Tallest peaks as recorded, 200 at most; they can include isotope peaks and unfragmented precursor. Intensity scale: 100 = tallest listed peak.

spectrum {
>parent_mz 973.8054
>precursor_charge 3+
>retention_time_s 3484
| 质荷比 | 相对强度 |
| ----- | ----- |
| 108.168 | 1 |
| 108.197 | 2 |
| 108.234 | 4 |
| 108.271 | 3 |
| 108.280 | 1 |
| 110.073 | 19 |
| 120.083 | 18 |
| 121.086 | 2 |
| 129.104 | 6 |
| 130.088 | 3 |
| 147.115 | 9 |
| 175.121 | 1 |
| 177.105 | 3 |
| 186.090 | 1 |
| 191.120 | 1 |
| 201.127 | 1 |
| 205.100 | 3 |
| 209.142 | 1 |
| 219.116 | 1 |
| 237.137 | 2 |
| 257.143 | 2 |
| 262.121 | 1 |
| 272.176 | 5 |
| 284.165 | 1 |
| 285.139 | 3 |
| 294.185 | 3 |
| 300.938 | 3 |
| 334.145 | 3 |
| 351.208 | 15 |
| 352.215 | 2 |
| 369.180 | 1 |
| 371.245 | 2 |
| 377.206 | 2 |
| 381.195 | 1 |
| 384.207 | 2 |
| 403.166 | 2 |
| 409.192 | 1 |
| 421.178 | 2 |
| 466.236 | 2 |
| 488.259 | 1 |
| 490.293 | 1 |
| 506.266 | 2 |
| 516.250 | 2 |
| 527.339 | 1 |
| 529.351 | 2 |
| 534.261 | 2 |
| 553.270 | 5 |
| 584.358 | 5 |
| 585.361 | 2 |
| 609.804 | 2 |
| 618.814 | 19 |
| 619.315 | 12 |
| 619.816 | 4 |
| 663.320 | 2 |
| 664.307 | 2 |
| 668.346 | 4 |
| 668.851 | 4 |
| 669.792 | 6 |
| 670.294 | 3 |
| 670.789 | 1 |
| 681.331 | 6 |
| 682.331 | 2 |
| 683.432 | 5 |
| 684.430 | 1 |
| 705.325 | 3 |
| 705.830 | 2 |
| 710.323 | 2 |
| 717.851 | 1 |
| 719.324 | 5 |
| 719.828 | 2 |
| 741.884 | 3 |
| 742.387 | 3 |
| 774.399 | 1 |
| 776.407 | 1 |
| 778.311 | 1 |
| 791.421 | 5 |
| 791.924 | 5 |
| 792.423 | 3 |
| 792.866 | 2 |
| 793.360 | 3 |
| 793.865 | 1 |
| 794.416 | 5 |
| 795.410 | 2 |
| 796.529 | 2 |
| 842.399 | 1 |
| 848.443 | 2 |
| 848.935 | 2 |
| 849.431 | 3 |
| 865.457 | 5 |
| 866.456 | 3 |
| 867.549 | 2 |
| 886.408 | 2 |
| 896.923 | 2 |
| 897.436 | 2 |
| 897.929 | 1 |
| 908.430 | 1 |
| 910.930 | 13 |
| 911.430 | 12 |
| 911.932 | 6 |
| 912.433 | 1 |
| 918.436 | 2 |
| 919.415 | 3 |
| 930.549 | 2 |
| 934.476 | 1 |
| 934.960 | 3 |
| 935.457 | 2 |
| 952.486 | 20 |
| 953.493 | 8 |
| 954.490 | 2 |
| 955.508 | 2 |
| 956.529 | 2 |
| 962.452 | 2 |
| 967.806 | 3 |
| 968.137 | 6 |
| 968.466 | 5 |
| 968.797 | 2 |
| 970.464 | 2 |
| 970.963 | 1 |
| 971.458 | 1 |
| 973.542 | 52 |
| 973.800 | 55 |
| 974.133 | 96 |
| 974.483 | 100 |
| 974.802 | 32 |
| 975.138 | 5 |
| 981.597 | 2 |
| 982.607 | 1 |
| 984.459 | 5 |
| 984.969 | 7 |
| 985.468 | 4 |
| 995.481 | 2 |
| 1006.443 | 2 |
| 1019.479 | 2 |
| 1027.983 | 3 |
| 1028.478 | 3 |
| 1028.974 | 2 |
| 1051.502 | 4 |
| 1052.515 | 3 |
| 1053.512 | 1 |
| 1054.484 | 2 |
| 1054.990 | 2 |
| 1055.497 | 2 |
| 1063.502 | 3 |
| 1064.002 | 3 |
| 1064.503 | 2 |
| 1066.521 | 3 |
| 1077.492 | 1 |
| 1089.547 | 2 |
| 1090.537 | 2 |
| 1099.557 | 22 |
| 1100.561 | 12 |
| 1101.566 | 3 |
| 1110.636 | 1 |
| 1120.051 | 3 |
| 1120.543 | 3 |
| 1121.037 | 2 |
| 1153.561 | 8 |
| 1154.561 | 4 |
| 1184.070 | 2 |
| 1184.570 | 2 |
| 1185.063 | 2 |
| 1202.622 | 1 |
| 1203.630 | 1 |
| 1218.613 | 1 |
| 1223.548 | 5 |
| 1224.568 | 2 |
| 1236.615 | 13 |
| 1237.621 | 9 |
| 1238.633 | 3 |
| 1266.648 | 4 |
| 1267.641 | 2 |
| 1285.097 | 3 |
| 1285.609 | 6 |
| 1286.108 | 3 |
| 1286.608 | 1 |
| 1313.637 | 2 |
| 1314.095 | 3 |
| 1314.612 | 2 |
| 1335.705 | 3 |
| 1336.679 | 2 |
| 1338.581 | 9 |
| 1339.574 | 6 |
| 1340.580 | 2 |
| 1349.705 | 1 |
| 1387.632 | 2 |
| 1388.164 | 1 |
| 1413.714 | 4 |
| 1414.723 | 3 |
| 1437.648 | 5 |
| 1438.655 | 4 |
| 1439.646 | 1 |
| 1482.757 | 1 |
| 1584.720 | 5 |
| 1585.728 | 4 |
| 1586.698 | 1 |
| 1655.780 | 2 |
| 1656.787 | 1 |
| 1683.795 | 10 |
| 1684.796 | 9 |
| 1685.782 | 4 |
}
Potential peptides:
1) GFGFIEREDGDDVFVHFSAIQSDGFK: 99%
Elemental formula: C133H187N33O42; Monoisotopic mass: 2918.3511 Da; Intensity explained: 64%; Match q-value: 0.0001; Taxon: Brochothrix thermosphacta; Measured neutral mass: 2918.394 Da; Stretches of unproven order: G1-F2, I5-D9, G10-D11
Annotated peaks:
- parent^3+i, 974.133
- parent^3, 973.800
- y10, 1099.557
- y9, 952.486
- y11^2, 618.814
- Imm-H, 110.073
- Imm-F, 120.083
- y3, 351.208
- y11, 1236.615
- b16^2, 910.930
- y11^2+i, 619.315
- b16^2+i, 911.430
- y10+i, 1100.561
- b15, 1683.795
- y11+i, 1237.621
- b12, 1338.581
- y1, 147.115
- b15+i, 1684.796
- y9+i, 953.493
- b17^2+i, 984.969
- y1-18, 129.104
- b12^2, 669.792
- b23^2+i, 1285.609
- b12+i, 1339.574
- parent-18^3+i, 968.137
- b16^2+2i, 911.932
- y6, 681.331
- parent-18^3+2i, 968.466
- b13, 1437.648
- y14^2, 791.421
- y8, 865.457
- b13^2, 719.324
- b17^2, 984.459
- y5, 553.270
- y7, 794.416
- y14^2+i, 791.924
- b14, 1584.720
- b11, 1223.548
- b13+i, 1438.655
- b9, 1051.502
- b17^2+2i, 985.468
- y12^2, 668.346
- y11^2+2i, 619.816
- y12^2+i, 668.851
- b14+i, 1585.728
- b19^2+i, 1064.002
- y15^2+i, 849.431
- y10+2i, 1101.566
- int. HF, 285.139
- b23^2+2i, 1286.108
- b12^2+i, 670.294
- y1-17, 130.088
- b23^2, 1285.097
- a2, 177.105
- b20^2+i, 1120.543
- b2, 205.100
- y8+i, 866.456
- b18^2, 1027.983
- parent-18^3, 967.806
- y17^2, 934.960
- b18^2+i, 1028.478
- y11+2i, 1238.633
- y2, 294.185
- y14^2+2i, 792.423
- y13^2, 741.884
- y13^2+i, 742.387
- b20^2, 1120.051
- b19^2, 1063.502
- y3+i, 352.215
- b21^2+i, 1184.570
- b19-18^2+i, 1054.990
- y15^2, 848.935
- parent-18^3+3i, 968.797
- y9+2i, 954.490
- y16-18^2, 897.436
- y6+i, 682.331
- b12+2i, 1340.580
- b13^2+i, 719.828
- y6-18, 663.320
- b14^2, 792.866
- y4, 466.236
- y17^2+i, 935.457
- int. FVH, 384.207
- b19^2+2i, 1064.503
- b21^2, 1184.070
- b13-18^2, 710.323
- b19-18^2, 1054.484
- Imm-F+i, 121.086
- int. HF-28, 257.143
- b18-17^2, 1019.479
- b20^2+2i, 1121.037
- b21^2+2i, 1185.063
- int. VH, 237.137
- b19-18^2+2i, 1055.497
- b18^2+2i, 1028.974
- y11-18^2, 609.804
- y6-17, 664.307
- b4, 409.192
- a4, 381.195
- y13, 1482.757
- b16^2+3i, 912.433
- b3, 262.121
- y16-18^2+i, 897.929
- b13+2i, 1439.646
- b23^2+3i, 1286.608
- y9-18, 934.476
- int. VH-28, 209.142
- y11-18, 1218.613
- b15^2, 842.399
- y7-18, 776.407

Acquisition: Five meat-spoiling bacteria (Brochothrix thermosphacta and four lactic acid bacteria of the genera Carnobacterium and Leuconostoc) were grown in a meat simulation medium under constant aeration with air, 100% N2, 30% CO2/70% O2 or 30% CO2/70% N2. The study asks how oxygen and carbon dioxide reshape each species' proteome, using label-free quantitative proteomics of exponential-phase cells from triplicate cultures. Experimental condition: material: bacterial cells; medium: meat simulation medium; time: exponential growth phase. Proteolysis was carried out with trypsin. Spectra were recorded on Q Exactive HF-X using HCD fragmentation.